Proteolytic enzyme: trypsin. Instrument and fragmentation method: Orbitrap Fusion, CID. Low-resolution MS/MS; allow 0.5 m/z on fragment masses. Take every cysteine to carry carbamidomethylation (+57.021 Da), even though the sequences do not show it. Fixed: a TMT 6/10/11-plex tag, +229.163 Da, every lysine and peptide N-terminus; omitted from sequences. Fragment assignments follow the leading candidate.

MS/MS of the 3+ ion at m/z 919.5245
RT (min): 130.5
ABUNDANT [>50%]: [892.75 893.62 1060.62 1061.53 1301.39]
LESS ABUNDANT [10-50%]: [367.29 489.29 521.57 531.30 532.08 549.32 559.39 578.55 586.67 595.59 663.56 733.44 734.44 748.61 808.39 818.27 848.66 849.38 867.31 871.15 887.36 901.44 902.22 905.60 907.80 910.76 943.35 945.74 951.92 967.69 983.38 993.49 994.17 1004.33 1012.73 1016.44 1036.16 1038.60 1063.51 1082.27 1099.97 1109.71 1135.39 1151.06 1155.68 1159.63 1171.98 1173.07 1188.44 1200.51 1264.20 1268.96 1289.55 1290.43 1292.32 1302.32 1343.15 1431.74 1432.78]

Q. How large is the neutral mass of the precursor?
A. It comes to 2755.552 Da, via (m/z − 1.00728) × 3.

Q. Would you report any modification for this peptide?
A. No modification to report.

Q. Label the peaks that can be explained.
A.
y2^2 367.29
a3 531.30
b3 559.39
b9^2 578.55
y7^2 663.56
y2 733.44
y2 M+1 734.44
y3 848.66
y11^2 907.80
b7 943.35
b16^2 1012.73
y5 1060.62
y5 M+1 1061.53
y15^2 1099.97
b9 1155.68
y6 1188.44
b11 1431.74
b11 M+1 1432.78

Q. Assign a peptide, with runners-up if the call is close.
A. VTEGLVDVILYHQPDDKK
Assignment confidence: 90%
Other contenders: none close

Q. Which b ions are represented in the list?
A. b3, b7, b9, b11 and b16.

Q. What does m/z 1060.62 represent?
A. The ion at m/z 1060.62 is y5, corresponding to the last 5 residues (PDDKK), charge 1+.

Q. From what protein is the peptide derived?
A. Heterogeneous nuclear ribonucleoprotein R (HNRNPR, O43390), residues 269 to 286.